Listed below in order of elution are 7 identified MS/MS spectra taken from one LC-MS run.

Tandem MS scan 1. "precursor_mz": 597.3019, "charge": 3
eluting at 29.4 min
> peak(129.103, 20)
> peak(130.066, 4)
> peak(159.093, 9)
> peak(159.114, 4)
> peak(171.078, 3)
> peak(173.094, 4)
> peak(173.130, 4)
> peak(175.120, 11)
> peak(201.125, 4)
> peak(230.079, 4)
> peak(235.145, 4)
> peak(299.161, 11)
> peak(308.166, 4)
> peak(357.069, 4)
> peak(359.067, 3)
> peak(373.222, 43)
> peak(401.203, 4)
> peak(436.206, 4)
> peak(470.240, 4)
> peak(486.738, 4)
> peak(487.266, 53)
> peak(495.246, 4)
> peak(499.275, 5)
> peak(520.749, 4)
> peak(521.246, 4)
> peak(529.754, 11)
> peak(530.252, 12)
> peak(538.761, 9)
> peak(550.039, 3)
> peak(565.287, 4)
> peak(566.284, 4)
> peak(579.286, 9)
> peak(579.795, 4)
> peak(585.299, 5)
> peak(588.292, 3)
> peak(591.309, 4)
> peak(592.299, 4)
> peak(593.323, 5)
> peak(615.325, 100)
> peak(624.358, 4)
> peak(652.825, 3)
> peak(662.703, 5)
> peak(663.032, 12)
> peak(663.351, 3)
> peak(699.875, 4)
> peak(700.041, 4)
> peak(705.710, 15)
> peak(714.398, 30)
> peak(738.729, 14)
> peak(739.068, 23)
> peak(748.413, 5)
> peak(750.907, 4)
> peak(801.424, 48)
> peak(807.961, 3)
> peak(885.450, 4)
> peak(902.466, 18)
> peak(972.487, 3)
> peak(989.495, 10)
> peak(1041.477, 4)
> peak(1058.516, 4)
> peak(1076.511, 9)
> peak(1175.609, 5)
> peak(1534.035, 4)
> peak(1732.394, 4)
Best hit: KKEWNDSTSVQNPTR (0.99)
Annotated peaks: 129.103 b2^2, 159.093 imm. W, 175.120 y1, 230.079 internal ND, 299.161 y5-H2O^2, 308.166 y5^2, 373.222 y3, 401.203 b6^2, 436.206 b7-NH3^2, 470.240 y4-NH3, 486.738 y9-NH3^2, 487.266 y4, 495.246 b8^2, 529.754 b9-H2O^2, 530.252 b9-NH3^2, 538.761 b9^2, 579.286 b10-H2O^2, 588.292 b10^2, 615.325 y5, 714.398 y6, 801.424 y7, 885.450 y8-NH3, 902.466 y8, 972.487 y9-NH3, 1076.511 b9

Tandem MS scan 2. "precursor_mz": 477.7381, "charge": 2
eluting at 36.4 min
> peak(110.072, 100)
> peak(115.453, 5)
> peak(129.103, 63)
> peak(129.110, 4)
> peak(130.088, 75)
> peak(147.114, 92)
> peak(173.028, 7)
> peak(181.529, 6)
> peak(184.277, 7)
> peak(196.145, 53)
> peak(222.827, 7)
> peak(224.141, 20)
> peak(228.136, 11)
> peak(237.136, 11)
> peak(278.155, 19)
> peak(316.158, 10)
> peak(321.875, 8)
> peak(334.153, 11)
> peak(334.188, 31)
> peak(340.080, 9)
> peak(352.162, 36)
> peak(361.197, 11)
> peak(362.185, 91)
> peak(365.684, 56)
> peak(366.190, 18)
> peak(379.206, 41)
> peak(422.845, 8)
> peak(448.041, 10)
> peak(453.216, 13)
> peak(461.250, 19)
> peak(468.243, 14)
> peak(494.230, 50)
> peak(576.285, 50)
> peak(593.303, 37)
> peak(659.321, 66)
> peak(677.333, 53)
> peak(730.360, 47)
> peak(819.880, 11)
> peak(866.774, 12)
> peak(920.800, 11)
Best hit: [Gln->pyro-Glu]-QIHVDTMK (0.90)
Annotated peaks: 110.072 imm. H, 129.103 y1-H2O, 130.088 y1-NH3, 147.114 y1, 237.136 internal HV, 278.155 y2, 334.188 a3, 352.162 internal HVD, 361.197 y3-H2O, 362.185 b3, 365.684 y6^2, 379.206 y3, 453.216 internal HVDT, 461.250 b4, 494.230 y4, 576.285 b5, 593.303 y5, 659.321 b6-H2O, 677.333 b6, 730.360 y6

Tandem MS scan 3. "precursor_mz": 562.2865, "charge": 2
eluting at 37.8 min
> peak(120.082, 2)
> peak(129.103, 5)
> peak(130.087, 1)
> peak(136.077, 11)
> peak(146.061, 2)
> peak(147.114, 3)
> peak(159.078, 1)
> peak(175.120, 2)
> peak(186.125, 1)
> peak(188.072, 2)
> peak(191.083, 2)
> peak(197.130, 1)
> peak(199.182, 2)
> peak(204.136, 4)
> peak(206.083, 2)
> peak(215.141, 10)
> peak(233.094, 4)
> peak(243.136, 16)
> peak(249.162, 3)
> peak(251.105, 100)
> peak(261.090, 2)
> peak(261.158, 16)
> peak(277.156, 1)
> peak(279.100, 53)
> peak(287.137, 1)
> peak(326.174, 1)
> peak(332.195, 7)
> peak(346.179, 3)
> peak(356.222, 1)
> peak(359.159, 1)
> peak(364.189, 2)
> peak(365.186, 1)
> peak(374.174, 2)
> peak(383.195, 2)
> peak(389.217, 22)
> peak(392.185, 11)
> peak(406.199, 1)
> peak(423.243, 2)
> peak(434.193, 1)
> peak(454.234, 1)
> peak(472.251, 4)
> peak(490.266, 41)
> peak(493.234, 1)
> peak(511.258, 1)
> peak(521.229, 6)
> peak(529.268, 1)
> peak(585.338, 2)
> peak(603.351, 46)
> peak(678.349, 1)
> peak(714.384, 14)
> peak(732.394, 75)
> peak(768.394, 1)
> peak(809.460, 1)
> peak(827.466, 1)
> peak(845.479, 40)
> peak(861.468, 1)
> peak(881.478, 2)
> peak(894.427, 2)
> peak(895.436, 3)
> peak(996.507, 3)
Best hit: DYIEITGAGGK (0.99)
Annotated peaks: 129.103 y1-H2O, 130.087 y1-NH3, 136.077 imm. Y, 147.114 y1, 159.078 internal TG, 186.125 y2-H2O, 197.130 internal IT-H2O, 204.136 y2, 215.141 internal IT, 243.136 internal IE, 249.162 internal YI-CO, 251.105 a2, 261.090 b2-H2O, 261.158 y3, 277.156 internal YI, 279.100 b2, 287.137 internal TGAG, 332.195 y4, 356.222 internal IEI, 364.189 a3, 374.174 b3-H2O, 389.217 y5, 392.185 b3, 406.199 internal YIE, 423.243 y9^2, 472.251 y6-H2O, 490.266 y6, 493.234 a4, 521.229 b4, 585.338 y7-H2O, 603.351 y7, 714.384 y8-H2O, 732.394 y8, 827.466 y9-H2O, 845.479 y9

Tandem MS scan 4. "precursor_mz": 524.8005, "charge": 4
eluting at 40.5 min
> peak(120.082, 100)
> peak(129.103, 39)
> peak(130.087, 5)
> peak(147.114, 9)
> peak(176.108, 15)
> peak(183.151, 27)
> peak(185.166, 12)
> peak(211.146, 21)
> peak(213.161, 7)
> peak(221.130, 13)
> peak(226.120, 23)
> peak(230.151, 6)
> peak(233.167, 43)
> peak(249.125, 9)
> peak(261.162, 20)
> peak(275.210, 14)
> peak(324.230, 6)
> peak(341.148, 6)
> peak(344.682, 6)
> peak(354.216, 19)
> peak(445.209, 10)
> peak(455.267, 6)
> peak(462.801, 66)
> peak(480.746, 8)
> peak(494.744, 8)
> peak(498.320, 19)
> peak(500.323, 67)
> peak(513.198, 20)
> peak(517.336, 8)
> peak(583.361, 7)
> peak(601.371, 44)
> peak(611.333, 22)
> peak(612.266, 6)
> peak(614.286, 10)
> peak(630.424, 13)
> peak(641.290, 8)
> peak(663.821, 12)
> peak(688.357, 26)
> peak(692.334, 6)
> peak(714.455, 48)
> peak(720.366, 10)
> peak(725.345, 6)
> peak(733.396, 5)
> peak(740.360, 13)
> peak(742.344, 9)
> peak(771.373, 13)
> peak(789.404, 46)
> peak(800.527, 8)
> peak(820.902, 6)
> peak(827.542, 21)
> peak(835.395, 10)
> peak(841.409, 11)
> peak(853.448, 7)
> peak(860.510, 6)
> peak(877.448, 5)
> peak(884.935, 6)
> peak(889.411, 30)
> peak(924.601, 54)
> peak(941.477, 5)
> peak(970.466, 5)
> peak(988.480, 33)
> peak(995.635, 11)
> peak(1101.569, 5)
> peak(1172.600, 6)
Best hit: FTKPQDGDVIAPLITPQKK (0.99)
Annotated peaks: 120.082 imm. F, 129.103 y1-H2O, 130.087 y1-NH3, 147.114 y1, 183.151 internal PL-CO, 185.166 internal VI-CO, 211.146 internal PL, 213.161 internal VI, 221.130 a2, 226.120 internal PQ, 230.151 internal TK, 249.125 b2, 275.210 y2, 324.230 internal PLI, 341.148 internal PQD, 354.216 internal KPQ, 445.209 b8^2, 455.267 internal TKPQ, 462.801 y8^2, 494.744 b9^2, 498.320 y9^2, 500.323 y4, 513.198 internal PQDGD, 583.361 y5-H2O, 601.371 y5, 612.266 internal PQDGDV, 714.455 y6, 827.542 y7, 889.411 b8, 924.601 y8, 970.466 b9-H2O, 988.480 b9, 995.635 y9, 1101.569 b10, 1172.600 b11

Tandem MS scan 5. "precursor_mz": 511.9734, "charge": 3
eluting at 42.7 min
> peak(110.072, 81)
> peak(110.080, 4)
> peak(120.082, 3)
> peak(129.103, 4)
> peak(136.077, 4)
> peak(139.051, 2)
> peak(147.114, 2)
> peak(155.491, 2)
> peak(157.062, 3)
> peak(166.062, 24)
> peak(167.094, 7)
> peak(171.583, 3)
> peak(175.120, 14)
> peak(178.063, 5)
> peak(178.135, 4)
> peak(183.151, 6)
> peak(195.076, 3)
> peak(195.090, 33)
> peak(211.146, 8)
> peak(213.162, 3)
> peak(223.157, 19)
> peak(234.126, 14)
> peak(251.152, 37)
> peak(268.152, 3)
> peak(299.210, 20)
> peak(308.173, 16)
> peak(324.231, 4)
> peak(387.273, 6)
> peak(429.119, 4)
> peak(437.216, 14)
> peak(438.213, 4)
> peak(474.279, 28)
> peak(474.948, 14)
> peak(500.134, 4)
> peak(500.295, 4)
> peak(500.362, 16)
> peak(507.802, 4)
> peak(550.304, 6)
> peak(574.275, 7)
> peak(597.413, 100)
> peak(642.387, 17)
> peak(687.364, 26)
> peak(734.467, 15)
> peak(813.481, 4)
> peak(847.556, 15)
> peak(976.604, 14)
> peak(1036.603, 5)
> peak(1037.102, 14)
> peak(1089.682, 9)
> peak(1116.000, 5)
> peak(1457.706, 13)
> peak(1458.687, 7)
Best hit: IHGHIELHPLLVR (0.99)
Annotated peaks: 110.072 imm. H, 167.094 internal HG-CO, 175.120 y1, 183.151 internal PL-CO, 195.090 internal HG, 211.146 internal PL, 213.162 internal LV, 223.157 a2, 251.152 b2, 299.210 y5^2, 308.173 b3, 324.231 internal PLL, 387.273 y3, 437.216 internal GHIE, 474.279 y12^3, 500.362 y4, 597.413 y5, 642.387 y11^2, 687.364 b6, 734.467 y6, 847.556 y7, 976.604 y8, 1089.682 y9

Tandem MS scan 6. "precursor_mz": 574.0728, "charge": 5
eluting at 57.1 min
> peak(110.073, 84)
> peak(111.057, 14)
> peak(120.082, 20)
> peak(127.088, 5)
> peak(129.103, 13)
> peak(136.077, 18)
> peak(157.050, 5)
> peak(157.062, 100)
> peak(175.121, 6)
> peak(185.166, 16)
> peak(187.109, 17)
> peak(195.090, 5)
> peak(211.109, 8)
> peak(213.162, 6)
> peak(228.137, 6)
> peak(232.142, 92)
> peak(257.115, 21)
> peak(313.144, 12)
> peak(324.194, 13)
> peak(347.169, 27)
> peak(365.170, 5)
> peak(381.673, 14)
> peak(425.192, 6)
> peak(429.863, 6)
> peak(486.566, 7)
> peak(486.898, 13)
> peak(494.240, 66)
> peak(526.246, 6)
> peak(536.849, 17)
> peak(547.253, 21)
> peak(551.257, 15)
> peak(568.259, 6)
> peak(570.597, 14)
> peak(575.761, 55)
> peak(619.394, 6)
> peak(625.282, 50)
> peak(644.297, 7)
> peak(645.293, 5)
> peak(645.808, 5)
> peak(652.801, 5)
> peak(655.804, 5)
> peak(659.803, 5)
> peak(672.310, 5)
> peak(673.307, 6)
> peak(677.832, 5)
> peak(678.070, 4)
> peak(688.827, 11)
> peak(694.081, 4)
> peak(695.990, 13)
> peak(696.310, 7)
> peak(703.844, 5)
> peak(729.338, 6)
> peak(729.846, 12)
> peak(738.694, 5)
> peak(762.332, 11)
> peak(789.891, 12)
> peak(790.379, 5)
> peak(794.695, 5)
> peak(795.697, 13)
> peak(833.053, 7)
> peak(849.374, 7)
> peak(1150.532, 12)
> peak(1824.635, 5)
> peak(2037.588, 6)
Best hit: [Carbamyl]-VLC[Carbamidomethyl]VQIAGLC[Carbamidomethyl]HDLGHGPFSHMFDGR (0.99)
Annotated peaks: 110.073 imm. H, 120.082 imm. F, 175.121 y1, 195.090 internal GH, 228.137 internal VQ, 232.142 y2, 313.144 y5^2, 347.169 y3, 365.170 y9^3, 381.673 y6^2, 425.192 y7^2, 429.863 y11^3, 486.566 y13^3, 494.240 y4, 547.253 y9^2, 570.597 y15^3, 575.761 y10^2, 625.282 y5, 644.297 y11^2, 729.338 y13^2, 762.332 y6, 849.374 y7, 1150.532 y10

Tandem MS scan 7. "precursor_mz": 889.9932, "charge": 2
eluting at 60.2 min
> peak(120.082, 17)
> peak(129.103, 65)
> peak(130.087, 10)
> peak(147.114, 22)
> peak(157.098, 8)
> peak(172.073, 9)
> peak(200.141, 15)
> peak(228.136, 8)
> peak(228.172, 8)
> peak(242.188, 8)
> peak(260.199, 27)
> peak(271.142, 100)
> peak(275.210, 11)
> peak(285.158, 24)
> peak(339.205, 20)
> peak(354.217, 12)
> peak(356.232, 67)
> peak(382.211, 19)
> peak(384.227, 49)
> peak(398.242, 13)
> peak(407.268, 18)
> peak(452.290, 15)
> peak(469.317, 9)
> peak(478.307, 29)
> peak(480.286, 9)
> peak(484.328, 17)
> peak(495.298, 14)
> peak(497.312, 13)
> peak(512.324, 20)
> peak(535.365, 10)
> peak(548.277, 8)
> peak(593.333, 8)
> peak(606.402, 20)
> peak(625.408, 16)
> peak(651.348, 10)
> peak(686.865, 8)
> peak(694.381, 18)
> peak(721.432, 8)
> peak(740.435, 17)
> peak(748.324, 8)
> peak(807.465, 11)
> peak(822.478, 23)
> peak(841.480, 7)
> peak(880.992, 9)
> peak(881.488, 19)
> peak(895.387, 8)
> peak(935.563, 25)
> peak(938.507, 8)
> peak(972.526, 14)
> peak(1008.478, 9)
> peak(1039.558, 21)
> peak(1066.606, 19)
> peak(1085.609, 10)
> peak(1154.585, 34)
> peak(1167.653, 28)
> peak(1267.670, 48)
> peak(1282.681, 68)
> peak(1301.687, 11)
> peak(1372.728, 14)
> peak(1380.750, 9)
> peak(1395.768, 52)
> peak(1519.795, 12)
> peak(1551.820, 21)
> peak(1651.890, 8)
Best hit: KVGNIIDTMITDAFLK (0.99)
Annotated peaks: 120.082 imm. F, 129.103 y1-H2O, 130.087 y1-NH3, 147.114 y1, 157.098 internal VG, 172.073 internal GN, 200.141 internal NI-CO, 228.136 internal NI, 228.172 b2, 242.188 y2-H2O, 260.199 y2, 271.142 internal VGN, 285.158 internal GNI, 382.211 b4-NH3, 384.227 internal VGNI, 398.242 internal GNII, 407.268 y3, 478.307 y4, 484.328 a5, 495.298 b5-NH3, 512.324 b5, 593.333 y5, 625.408 b6, 651.348 b12^2, 686.865 b13^2, 694.381 y6, 740.435 b7, 807.465 y7, 841.480 b8, 880.992 parent-H2O^2, 881.488 parent-NH3^2, 938.507 y8, 972.526 b9, 1039.558 y9, 1085.609 b10, 1154.585 y10, 1267.670 y11, 1301.687 b12, 1372.728 b13, 1380.750 y12, 1519.795 b14, 1551.820 y14

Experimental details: Species: Homo sapiens. Fragmentation type: HCD.